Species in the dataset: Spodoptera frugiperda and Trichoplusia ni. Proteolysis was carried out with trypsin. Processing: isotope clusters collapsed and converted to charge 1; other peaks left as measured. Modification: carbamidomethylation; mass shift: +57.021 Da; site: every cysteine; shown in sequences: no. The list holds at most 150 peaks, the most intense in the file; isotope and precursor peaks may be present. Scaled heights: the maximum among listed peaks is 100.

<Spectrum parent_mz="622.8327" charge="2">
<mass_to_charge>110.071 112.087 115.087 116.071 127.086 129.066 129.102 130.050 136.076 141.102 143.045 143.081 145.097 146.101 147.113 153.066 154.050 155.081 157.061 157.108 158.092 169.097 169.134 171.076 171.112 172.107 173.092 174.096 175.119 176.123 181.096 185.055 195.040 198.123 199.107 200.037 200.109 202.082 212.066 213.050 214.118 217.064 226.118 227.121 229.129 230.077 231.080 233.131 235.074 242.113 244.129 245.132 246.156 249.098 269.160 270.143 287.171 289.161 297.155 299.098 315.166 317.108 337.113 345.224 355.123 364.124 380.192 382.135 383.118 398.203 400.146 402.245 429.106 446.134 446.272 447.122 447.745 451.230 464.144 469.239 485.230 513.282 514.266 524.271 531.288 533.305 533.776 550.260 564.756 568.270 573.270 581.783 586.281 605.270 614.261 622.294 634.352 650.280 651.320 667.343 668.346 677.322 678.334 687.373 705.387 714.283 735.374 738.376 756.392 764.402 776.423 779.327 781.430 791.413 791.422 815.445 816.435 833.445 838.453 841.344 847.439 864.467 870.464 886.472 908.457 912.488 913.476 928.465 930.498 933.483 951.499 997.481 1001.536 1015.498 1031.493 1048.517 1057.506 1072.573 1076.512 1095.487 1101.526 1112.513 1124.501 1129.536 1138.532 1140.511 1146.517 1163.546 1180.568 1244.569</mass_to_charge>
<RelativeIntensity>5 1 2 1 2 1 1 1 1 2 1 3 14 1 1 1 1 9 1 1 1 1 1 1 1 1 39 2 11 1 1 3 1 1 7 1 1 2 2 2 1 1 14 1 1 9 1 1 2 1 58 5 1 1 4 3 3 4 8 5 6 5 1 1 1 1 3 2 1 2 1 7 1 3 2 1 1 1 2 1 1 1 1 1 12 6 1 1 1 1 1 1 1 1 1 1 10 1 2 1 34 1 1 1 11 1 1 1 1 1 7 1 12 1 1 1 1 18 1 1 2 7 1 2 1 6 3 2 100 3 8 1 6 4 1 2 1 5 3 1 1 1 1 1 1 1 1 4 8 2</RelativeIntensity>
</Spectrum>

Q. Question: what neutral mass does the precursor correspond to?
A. With 1.00728 as the proton mass, (m/z − 1.00728) × 2 = 1243.651 Da.

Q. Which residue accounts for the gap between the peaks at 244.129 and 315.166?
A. That is a gap of 71.037, so it matches alanine (A) (residue mass 71.037).

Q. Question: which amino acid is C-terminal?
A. Arginine [R].

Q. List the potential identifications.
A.
1. TAAAPGAATSTVAR (confidence 99%)

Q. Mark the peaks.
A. Imm-R-NH3 at 112.087 | int. AA-CO at 115.087 | int. GA at 129.066 | int. AP-CO at 141.102 | int. AA at 143.081 | a2 at 145.097 | a2 M+1 at 146.101 | b2-H2O at 155.081 | y1-H2O at 157.108 | y1-NH3 at 158.092 | int. AP at 169.097 | int. VA at 171.112 | b2 at 173.092 | b2 M+1 at 174.096 | y1 at 175.119 | y1 M+1 at 176.123 | int. AAA at 214.118 | b3-H2O at 226.118 | b3-H2O M+1 at 227.121 | y2-NH3 at 229.129 | b3 at 244.129 | b3 M+1 at 245.132 | y2 at 246.156 | a4 at 287.171 | b4-H2O at 297.155 | b4 at 315.166 | y3 at 345.224 | int. PGAAT at 398.203 | y4 at 446.272 | b6-H2O at 451.230 | b6 at 469.239 | y5 at 533.305 | y6 at 634.352 | y7-H2O at 687.373 | y7 at 705.387 | y8 at 776.423 | y9 at 833.445 | y10-H2O at 912.488 | y10-NH3 at 913.476 | y10 at 930.498 | y11 at 1001.536 | y12 at 1072.573